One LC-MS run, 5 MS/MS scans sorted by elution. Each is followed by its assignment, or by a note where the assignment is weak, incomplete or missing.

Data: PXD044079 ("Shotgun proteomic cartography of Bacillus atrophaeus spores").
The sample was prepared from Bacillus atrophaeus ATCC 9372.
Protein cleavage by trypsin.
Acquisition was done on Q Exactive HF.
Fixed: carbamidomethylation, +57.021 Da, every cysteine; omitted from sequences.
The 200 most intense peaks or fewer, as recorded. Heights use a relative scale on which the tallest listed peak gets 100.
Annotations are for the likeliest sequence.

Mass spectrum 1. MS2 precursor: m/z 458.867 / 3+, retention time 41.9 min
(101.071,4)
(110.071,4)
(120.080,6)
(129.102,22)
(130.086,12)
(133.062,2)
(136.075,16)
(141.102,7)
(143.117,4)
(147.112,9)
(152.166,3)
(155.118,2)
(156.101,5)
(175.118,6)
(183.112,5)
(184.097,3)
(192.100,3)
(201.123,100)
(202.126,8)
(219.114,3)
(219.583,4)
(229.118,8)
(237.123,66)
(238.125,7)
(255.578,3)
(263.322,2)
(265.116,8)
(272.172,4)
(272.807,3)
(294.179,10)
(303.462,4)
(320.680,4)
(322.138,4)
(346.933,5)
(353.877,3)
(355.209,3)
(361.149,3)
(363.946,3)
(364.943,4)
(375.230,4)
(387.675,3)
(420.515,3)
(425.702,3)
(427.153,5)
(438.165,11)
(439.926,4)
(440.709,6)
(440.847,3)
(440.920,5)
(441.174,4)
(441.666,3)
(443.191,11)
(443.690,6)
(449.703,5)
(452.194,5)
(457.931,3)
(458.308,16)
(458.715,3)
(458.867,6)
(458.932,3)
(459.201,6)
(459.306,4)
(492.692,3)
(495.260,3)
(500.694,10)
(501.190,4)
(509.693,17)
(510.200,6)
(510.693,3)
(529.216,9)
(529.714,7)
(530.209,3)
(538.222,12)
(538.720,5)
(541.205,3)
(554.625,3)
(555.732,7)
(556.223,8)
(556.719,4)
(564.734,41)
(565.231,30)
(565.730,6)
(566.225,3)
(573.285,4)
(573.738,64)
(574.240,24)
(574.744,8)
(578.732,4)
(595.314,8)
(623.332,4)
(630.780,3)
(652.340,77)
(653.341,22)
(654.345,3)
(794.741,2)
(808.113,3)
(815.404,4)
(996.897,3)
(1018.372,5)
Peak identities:
147.11,y1
294.18,y2
387.68,y6 2+
452.19,y7 2+
538.22,y9 2+
573.74,y10 2+
229.12,b2
541.21,b10 2+
129.10,y1-H2O
130.09,y1-NH3
322.14,y5-NH3 2+
443.19,y7-H2O 2+
501.19,y8-NH3 2+
529.22,y9-H2O 2+
564.73,y10-H2O 2+
201.12,a2
458.87,prec 3+
120.08,imm F
202.13,a2 13C
443.69,y7-H2O 2+ 13C
459.20,prec 3+ 13C
529.71,y9-H2O 2+ 13C
538.72,y9 2+ 13C
565.23,y10-H2O 2+ 13C
565.73,y10-H2O 2+ 13C2
574.24,y10 2+ 13C
574.74,y10 2+ 13C2
Best hit: DIAGDENKAEFK, carrying a calcium ion in place of two protons (+37.947 Da) at an undetermined site
Probability correct: 90%

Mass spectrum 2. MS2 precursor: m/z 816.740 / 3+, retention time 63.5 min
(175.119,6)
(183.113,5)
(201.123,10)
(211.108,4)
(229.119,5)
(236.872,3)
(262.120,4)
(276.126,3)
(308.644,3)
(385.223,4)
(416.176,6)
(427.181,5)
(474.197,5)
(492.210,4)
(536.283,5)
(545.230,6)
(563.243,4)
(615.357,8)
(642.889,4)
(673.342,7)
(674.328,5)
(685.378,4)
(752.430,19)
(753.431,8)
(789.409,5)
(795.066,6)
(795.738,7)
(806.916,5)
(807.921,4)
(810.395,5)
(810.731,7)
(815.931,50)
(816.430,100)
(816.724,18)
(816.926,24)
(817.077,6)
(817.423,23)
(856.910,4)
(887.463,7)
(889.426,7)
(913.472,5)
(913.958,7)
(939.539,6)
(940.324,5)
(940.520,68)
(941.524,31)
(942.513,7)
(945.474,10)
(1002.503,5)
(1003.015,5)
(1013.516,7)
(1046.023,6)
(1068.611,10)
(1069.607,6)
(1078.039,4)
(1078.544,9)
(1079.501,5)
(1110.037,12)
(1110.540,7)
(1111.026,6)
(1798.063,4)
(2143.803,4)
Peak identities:
175.12,y1
536.28,y4
673.34,y5
887.46,y7
945.47,y16 2+
1110.04,y19 2+
229.12,b2
913.47,y16-CH4SO 2+
211.11,b2-H2O
427.18,b4-H2O
201.12,a2
810.40,prec-H2O 3+
810.73,prec-H2O 3+ 13C
1110.54,y19 2+ 13C
Best hit: EVESLIGRGQEM[Oxidation]SQTIHYTPR as its M+1 isotope
Probability correct: 90%
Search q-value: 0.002
Residues whose order the peaks leave open: E1-V2, E3-L5, I6-Q14, T15-I16, Y18-P20

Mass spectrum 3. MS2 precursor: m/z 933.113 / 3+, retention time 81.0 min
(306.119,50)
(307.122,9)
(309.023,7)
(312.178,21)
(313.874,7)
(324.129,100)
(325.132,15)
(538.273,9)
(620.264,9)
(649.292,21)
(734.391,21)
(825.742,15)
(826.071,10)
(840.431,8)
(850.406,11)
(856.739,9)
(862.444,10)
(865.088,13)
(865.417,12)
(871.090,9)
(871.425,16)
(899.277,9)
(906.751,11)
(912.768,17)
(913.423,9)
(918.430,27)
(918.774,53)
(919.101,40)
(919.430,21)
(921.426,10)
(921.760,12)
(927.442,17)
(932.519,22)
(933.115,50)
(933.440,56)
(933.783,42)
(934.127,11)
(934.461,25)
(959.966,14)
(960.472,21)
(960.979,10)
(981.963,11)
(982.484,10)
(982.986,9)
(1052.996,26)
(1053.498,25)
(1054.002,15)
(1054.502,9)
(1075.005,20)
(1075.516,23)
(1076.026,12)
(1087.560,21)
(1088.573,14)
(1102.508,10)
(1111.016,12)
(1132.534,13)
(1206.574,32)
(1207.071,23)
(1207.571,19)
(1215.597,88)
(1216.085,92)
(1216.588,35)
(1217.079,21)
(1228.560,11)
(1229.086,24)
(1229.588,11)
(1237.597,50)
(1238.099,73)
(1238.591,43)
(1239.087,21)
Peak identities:
312.18,y2
538.27,y4
734.39,y6
862.44,y8
1087.56,y10
1075.01,y20 2+
1132.53,y21 2+
1237.60,y23 2+
871.09,y24 3+
324.13,b3
649.29,b6
1229.09,y23-NH3 2+
306.12,b3-H2O
927.44,prec-NH3 3+
933.12,prec 3+
307.12,b3-H2O 13C
325.13,b3 13C
871.43,y24 3+ 13C
1075.52,y20 2+ 13C
1076.03,y20 2+ 13C2
1088.57,y10 13C
1229.59,y23-NH3 2+ 13C
1238.10,y23 2+ 13C
1238.59,y23 2+ 13C2
1239.09,y23 2+ 13C3
Best hit: GEHPIDGEPLQVIEGTPQGAPVPEHR with a calcium ion in place of two protons (+37.947 Da); the site is not settled
Probability correct: 40%

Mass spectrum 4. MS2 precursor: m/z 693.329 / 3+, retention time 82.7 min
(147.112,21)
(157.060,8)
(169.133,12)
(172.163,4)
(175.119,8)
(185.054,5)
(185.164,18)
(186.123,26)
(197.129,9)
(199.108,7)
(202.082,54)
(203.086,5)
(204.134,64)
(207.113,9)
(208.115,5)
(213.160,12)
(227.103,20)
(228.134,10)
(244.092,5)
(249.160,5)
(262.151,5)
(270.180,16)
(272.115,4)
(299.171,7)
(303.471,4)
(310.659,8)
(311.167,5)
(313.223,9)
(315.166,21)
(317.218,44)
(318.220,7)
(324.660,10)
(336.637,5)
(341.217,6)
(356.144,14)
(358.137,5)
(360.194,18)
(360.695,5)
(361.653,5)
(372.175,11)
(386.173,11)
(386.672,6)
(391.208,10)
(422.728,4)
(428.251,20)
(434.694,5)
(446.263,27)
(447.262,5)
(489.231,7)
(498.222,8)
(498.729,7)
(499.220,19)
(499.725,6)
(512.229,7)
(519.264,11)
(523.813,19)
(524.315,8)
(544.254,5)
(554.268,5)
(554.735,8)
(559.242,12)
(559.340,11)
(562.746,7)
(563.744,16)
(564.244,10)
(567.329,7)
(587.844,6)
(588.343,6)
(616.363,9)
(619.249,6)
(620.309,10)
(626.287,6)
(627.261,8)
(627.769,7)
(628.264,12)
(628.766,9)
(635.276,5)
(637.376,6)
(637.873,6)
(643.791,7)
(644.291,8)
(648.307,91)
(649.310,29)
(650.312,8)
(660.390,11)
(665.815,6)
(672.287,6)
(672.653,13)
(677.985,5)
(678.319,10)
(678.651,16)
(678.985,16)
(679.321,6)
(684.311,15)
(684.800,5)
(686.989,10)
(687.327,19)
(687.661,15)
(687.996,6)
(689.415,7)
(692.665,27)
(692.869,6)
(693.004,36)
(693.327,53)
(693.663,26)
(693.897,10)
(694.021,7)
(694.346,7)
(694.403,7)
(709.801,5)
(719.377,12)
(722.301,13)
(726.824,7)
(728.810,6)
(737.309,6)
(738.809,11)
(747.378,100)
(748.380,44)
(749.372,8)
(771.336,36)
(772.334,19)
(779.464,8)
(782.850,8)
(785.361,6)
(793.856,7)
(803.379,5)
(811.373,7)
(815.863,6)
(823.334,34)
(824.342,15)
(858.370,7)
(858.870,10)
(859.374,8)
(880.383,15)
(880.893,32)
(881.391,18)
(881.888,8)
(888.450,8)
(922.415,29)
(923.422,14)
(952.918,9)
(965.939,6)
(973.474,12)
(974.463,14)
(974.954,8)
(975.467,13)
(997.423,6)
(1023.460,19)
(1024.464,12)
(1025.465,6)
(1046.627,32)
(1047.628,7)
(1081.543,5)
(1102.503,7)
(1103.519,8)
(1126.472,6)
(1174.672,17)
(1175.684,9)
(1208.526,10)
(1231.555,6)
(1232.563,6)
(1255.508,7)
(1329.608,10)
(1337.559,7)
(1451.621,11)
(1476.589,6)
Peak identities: no ion series assigned
Best hit: unassigned

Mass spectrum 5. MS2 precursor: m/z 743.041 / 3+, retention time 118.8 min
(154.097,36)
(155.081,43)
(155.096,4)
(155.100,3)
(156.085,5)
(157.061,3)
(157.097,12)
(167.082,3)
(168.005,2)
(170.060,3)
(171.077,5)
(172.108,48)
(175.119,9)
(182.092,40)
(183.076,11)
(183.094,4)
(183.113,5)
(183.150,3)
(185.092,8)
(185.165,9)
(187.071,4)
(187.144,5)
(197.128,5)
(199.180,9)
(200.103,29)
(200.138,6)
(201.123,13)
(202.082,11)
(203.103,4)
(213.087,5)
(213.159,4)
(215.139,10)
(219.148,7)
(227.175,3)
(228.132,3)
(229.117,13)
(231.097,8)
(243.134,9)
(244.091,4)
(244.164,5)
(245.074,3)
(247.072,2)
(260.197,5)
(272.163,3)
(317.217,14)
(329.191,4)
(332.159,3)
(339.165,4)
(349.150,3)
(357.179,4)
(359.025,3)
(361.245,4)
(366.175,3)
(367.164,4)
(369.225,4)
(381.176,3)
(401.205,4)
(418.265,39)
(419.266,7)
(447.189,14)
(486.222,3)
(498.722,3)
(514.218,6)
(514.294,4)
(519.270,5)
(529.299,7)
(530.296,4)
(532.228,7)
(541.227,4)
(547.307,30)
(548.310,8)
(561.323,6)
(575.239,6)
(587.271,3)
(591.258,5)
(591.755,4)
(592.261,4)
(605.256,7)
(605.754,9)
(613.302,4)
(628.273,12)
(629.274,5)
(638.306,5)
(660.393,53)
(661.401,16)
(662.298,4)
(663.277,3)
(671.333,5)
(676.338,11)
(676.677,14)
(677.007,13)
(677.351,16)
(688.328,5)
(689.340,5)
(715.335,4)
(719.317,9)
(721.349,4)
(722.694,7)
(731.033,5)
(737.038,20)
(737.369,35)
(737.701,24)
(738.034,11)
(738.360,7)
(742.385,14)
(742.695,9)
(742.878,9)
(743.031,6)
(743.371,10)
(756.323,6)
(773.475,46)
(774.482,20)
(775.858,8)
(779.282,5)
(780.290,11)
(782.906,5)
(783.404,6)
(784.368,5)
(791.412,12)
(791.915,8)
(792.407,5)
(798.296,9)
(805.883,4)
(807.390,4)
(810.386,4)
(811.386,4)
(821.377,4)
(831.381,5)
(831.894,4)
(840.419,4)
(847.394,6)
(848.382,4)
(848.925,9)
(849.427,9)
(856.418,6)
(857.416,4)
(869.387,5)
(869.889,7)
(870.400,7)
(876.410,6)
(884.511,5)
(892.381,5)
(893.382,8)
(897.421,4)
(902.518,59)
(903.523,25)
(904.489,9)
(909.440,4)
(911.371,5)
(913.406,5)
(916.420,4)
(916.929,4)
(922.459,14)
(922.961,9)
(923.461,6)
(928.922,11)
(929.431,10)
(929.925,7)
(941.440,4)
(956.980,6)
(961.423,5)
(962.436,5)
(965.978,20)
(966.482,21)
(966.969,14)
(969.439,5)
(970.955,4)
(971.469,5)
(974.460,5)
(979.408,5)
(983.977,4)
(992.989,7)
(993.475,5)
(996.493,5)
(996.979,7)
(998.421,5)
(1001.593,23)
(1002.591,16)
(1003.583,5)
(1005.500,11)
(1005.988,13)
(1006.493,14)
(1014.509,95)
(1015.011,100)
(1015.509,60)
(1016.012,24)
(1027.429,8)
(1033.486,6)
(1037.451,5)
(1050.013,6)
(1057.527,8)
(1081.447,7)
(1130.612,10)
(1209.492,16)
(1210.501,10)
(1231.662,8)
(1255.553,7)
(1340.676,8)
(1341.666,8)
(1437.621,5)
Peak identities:
260.20,y2
317.22,y3
418.27,y4
547.31,y5
660.39,y6
773.48,y7
902.52,y8
1001.59,y9
1340.68,y12
791.41,y14 2+
848.93,y15 2+
922.46,y16 2+
965.98,y17 2+
1014.51,y18 2+
676.68,y18 3+
1050.01,y19 2+
200.10,b2
974.46,b9
201.12,y4-NH3 2+
529.30,y5-H2O
884.51,y8-H2O
782.91,y14-NH3 2+
840.42,y15-NH3 2+
956.98,y17-H2O 2+
1005.50,y18-H2O 2+
1005.99,y18-NH3 2+
182.09,b2-H2O
183.08,b2-NH3
366.18,b4-H2O
367.16,b4-NH3
628.27,b6-H2O
756.32,b7-H2O
1209.49,b11-NH3
1437.62,b13-NH3
172.11,a2
737.04,prec-H2O 3+
737.37,prec-NH3 3+
157.10,internal-PS-CO
167.08,internal-PS-H2O
185.09,internal-PS
199.18,internal-IL-CO
203.10,internal-ET-CO
213.09,internal-ET-H2O
215.14,internal-EI-CO
227.18,internal-IL
229.12,internal-VE
231.10,internal-ET
243.13,internal-EI
244.09,internal-DQ
332.16,internal-PSF
357.18,internal-DQL
401.21,internal-LETG
447.19,internal-PSFD
688.33,internal-PSFDQL
183.09,b2-H2O 13C
419.27,y4 13C
548.31,y5 13C
629.27,b6-H2O 13C
661.40,y6 13C
677.01,y18 3+ 13C
737.70,prec-NH3 3+ 13C
738.03,prec-NH3 3+ 13C2
774.48,y7 13C
783.40,y14-NH3 2+ 13C
791.92,y14 2+ 13C
849.43,y15 2+ 13C
903.52,y8 13C
922.96,y16 2+ 13C
923.46,y16 2+ 13C2
966.48,y17 2+ 13C
1002.59,y9 13C
1006.49,y18-NH3 2+ 13C
1015.01,y18 2+ 13C
1015.51,y18 2+ 13C2
1016.01,y18 2+ 13C3
1210.50,b11-NH3 13C
Best hit: QAPSFDQLSTEVEILETGIK, carrying a sodium ion in place of a proton (+21.982 Da) at an undetermined site
Probability correct: 90%